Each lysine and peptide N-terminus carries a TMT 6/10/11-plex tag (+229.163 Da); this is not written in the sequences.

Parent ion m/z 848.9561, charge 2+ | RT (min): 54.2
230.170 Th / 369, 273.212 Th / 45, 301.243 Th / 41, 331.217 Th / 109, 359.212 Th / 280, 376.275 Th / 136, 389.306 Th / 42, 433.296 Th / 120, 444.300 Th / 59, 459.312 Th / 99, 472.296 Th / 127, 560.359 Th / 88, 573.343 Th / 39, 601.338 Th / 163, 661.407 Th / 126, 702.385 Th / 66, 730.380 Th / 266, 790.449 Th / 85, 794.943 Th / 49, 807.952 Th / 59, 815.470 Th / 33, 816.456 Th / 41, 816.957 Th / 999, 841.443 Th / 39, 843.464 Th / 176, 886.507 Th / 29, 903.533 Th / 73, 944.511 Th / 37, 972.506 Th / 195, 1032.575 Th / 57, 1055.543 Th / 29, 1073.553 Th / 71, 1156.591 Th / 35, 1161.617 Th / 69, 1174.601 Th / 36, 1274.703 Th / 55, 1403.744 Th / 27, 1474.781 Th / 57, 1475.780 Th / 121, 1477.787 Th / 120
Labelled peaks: 376.275 [y(1)] | 359.212 [b(1)] | 472.296 [b(2)] | 601.338 [b(3)] | 730.380 [b(4)] | 843.464 [b(5)] | 972.506 [b(6)] | 1073.553 [b(7)] | 1174.601 [b(8)] | 459.312 [y(2)-CH4SO] | 560.359 [y(3)-CH4SO] | 661.407 [y(4)-CH4SO] | 790.449 [y(5)-CH4SO] | 903.533 [y(6)-CH4SO] | 1032.575 [y(7)-CH4SO] | 1161.617 [y(8)-CH4SO] | 1274.703 [y(9)-CH4SO] | 1055.543 [b(7)-H2O] | 1156.591 [b(8)-H2O] | 331.217 [a(1)] | 444.300 [a(2)] | 573.343 [a(3)] | 702.385 [a(4)] | 815.470 [a(5)] | 944.511 [a(6)] | 816.957 [p-CH4SO++] | 230.170 [whole tag]
Call: EIEELETTM(ox)K (confidence 99%)
Mods: oxidation on M9 | Molecular formula: C67[13C]8H127N13[15N]2O26S | Precursor mass error: -1.8 ppm | Taxon: Drosophila melanogaster | Observed mass: 1695.898 Da | Residues the ladder does not order: none

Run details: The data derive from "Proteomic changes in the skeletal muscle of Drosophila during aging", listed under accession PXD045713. Biological source: Drosophila melanogaster. The sample: run type: fraction series; strain: w1118; material: thorax (skeletal muscle), male; mixed conditions: age 1 week and 8 weeks; fraction: 1. Digestion protease: trypsin. Mass spectrometer: Orbitrap Fusion. Fragmentation method: HCD.